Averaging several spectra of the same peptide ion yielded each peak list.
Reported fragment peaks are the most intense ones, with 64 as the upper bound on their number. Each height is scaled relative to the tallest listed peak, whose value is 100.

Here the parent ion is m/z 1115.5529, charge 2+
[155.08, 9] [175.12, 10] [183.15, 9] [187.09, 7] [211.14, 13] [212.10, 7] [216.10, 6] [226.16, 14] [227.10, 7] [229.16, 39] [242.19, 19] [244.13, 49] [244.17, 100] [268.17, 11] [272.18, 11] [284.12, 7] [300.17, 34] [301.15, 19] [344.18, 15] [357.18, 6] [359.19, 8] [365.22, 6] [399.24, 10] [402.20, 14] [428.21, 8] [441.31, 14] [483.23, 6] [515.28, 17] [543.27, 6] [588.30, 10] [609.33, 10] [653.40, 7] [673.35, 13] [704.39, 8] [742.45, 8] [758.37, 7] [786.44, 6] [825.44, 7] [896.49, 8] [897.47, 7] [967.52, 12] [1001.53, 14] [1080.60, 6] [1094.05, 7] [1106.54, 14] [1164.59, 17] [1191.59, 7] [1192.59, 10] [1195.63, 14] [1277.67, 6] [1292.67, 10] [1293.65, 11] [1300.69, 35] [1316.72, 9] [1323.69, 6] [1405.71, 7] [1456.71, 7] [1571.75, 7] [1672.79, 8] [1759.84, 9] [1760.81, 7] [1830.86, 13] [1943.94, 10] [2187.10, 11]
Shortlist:
  (carb)-PEGQAALDQLYSQLSNLDPK	fairly confident
Modified residues: carbamylation on the N-terminus
Share of listed intensity explained: 27%
Bonds covered: 8 of 19
Protein: Outer membrane protein A (ompA, P0A910)
Residues: 232-251
Matched peaks: 244.17 (y2) | 359.19 (y3) | 673.35 (y6) | 786.44 (y7) | 1001.53 (y9) | 1164.59 (y10) | 1277.67 (y11) | 1405.71 (y12) | 226.16 (y2-H2O) | 896.49 (y8-H2O) | 897.47 (y8-NH3) | 1106.54 (p-H2O 2+) | 357.18 (LDQ internal) | 428.21 (ALDQ internal)

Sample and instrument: Sample: Escherichia coli. The experiment used HCD for fragmentation.